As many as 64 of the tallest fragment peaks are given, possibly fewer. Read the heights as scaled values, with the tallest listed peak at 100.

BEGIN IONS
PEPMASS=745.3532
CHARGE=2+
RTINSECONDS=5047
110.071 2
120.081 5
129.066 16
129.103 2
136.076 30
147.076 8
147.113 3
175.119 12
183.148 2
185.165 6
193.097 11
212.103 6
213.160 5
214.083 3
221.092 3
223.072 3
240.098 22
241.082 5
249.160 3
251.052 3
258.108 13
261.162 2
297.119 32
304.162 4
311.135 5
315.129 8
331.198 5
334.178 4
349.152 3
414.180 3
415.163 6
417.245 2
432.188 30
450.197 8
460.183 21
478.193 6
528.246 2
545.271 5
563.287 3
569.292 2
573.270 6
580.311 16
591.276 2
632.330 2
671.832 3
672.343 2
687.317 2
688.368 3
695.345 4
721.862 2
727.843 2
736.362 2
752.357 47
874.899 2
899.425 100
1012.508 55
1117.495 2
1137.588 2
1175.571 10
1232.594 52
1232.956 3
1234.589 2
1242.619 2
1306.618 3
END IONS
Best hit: EQGYIFGDYIER
Match confidence: 0.99
PTMs: none
Chemical formula: C68H96N16O22
Error: +2.2 ppm
Share of listed intensity explained: 76%
Backbone bonds with an ion: 9 of 11
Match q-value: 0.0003
Measured neutral mass: 1488.692 Da
Annotation:
- Imm-F, 120.081
- Imm-Y, 136.076
- y1, 175.119
- int(GY-CO), 193.097
- int(GY), 221.092
- b2-H2O, 240.098
- b2-NH3, 241.082
- b2, 258.108
- int(IF), 261.162
- b3-H2O, 297.119
- y2, 304.162
- b3, 315.129
- int(GYI), 334.178
- int(QGY), 349.152
- y3, 417.245
- a4, 450.197
- b4-H2O, 460.183
- b4, 478.193
- y4-NH3, 563.287
- b5-H2O, 573.270
- y4, 580.311
- b5, 591.276
- y6, 752.357
- y7, 899.425
- y8, 1012.508
- y9, 1175.571
- y10, 1232.594

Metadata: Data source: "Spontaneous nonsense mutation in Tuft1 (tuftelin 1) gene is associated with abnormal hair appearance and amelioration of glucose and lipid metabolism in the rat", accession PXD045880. The biological source of the sample is Rattus norvegicus. Sample details: strain: BXH6 recombinant inbred; material: liver; genotype: Tuft1 nonsense mutant. The proteins were cleaved with trypsin. The instrument in this experiment was Orbitrap Exploris 480; ions were fragmented by HCD.